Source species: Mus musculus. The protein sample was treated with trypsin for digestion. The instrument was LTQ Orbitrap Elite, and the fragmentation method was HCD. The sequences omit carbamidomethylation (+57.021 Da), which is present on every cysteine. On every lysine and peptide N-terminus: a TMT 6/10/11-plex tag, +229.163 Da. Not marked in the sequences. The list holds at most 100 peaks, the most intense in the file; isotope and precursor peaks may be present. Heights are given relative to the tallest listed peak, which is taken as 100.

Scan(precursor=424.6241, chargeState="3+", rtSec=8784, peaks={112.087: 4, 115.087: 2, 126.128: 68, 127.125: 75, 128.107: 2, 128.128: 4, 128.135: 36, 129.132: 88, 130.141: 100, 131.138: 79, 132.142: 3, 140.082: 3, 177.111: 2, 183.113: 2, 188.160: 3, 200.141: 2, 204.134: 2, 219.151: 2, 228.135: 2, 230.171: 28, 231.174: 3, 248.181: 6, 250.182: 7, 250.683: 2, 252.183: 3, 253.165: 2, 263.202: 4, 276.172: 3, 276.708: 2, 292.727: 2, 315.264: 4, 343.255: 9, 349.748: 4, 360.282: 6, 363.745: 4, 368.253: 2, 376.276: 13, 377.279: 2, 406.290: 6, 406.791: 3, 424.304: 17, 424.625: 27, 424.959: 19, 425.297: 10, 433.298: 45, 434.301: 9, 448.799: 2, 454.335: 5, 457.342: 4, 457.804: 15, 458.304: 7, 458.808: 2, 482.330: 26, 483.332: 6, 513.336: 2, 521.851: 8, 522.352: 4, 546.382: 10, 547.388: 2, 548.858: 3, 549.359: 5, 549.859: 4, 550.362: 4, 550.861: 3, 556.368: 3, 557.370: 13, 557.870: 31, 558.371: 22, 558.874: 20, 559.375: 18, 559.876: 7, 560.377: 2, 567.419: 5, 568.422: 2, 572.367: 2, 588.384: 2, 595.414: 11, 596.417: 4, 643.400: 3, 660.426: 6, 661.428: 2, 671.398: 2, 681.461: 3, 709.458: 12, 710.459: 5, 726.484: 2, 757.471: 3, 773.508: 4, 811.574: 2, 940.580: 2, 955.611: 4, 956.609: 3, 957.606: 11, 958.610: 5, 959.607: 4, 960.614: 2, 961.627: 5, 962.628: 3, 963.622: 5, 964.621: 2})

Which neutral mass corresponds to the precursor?
First m/z − 1.00728, then × 3: 1270.850 Da.

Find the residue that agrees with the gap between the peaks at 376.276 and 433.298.
Spacing 57.022 -> glycine (G), residue mass 57.021.

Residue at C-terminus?
Lysine (K)

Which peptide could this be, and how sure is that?
IRLNLGK [almost certain, 99%]

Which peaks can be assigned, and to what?
- reporter ion, 130.141
- reporter ion, 129.132
- reporter ion, 131.138
- reporter ion, 127.125
- reporter ion, 126.128
- y2, 433.298
- reporter ion, 128.135
- whole tag, 230.171
- precursor(3+), 424.625
- b2-NH3, 482.330
- precursor(3+) 13C, 424.959
- y1, 376.276
- b4-NH3, 709.458
- b3-NH3, 595.414
- y3, 546.382
- precursor(3+) 13C2, 425.297
- y2 13C, 434.301
- b1, 343.255
- b2(2+), 250.182
- b2-NH3 13C, 483.332
- y4, 660.426
- b4-NH3 13C, 710.459
- reporter ion, 128.128
- a1, 315.264
- b3-NH3 13C, 596.417
- b4(2+), 363.745
- imm(R-NH3), 112.087
- y5, 773.508
- y4-NH3, 643.400
- reporter ion 13C, 132.142
- whole tag 13C, 231.174
- y3 13C, 547.388
- y4 13C, 661.428
- y1 13C, 377.279
- b4, 726.484
- b2(2+) 13C, 250.683
- b6(2+), 448.799